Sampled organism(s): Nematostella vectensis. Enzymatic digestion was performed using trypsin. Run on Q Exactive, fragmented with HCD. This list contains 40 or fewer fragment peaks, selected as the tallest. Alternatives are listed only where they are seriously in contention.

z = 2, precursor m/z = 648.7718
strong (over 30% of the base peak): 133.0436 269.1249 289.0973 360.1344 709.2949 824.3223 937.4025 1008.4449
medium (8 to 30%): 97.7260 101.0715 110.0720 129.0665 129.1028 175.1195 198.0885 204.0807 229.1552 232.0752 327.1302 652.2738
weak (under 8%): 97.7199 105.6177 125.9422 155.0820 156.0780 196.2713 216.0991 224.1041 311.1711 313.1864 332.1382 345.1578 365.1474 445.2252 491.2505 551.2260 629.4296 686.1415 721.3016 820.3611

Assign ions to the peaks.
175.1195 is y_1, 551.2260 is y_4, 652.2738 is y_5, 709.2949 is y_6, 824.3223 is y_7, 937.4025 is y_8, 1008.4449 is y_9, 129.0665 is b_2, 289.0973 is b_3, 360.1344 is b_4, 101.0715 is a_2, 332.1382 is a_4, 204.0807 is internal AC(+57.02)-28, 232.0752 is internal AC(+57.02), 345.1578 is internal C(+57.02)AI, 133.0436 is immonium C(cam)

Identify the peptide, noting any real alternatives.
- GAC(+57.02)AIDGTSC(+57.02)ER 99%

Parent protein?
EGF-like domain-containing protein (NEMVEDRAFT_v1g240820, A7RUQ1), residues 108 to 119.

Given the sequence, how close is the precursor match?
The theoretical m/z is 648.7690, which gives an error of +4.3 ppm.

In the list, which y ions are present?
y1, y4, y5, y6, y7, y8 and y9.

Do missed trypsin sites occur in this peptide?
None.